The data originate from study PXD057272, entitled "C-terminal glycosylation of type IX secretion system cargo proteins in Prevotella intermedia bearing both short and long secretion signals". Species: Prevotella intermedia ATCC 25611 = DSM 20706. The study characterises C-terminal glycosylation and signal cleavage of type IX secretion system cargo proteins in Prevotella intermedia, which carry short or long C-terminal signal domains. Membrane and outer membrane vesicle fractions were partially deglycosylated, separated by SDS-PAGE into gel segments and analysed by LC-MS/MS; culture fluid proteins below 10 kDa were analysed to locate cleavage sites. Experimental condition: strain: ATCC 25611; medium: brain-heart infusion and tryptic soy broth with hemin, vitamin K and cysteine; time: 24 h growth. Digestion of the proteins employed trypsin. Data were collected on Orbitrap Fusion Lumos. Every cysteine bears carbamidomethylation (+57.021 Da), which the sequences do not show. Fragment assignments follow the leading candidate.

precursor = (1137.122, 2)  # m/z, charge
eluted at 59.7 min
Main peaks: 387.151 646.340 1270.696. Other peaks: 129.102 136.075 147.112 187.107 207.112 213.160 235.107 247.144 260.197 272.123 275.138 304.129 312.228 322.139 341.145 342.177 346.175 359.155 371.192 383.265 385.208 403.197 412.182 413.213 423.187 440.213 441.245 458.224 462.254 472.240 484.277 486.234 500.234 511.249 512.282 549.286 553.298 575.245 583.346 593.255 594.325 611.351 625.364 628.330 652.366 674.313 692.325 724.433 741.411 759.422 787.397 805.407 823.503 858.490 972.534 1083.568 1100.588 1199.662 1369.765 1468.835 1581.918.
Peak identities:
147.11,y1 +K
260.20,y2 +I
462.25,y4 +SD
549.29,y5 +S
646.34,y6 +P
759.42,y7 +I
858.49,y8 +V
972.53,y9 +N
1100.59,y10 +Q
1199.66,y11 +V
1270.70,y12 +A
1369.77,y13 +V
1468.84,y14 +V
1581.92,y15 +I
235.11,b2 +YA
322.14,b3 +S
593.26,b6 +VGD
692.33,b7 +V
805.41,b8 +I
129.10,y1-H2O
628.33,y6-H2O
741.41,y7-H2O
1083.57,y10-NH3
304.13,b3-H2O
403.20,b4-H2O
575.25,b6-H2O
674.31,b7-H2O
787.40,b8-H2O
207.11,a2
187.11,int(SV)
213.16,int(VI)
272.12,int(VGD)
312.23,int(VIV)
342.18,int(VQN)
359.16,int(SVGD)
371.19,int(VGDV)
383.27,int(IVVA)
385.21,int(GDVI)
387.15,int(PSSD)
413.21,int(AVQN)
441.25,int(VQNV)
500.23,int(PSSDI)
136.08,imm(Y)
Rank 1: YASVGDVIVVAVQNVIPSSDIK, 0.99
Modifications: none
Molecular formula: C102H169N25O33
Matched intensity: 79%
Bond coverage: 17 of 21
Source protein: Large ribosomal subunit protein uL14 (rplN, A0A0H5B628)
Location: 32-53
Organism: Prevotella intermedia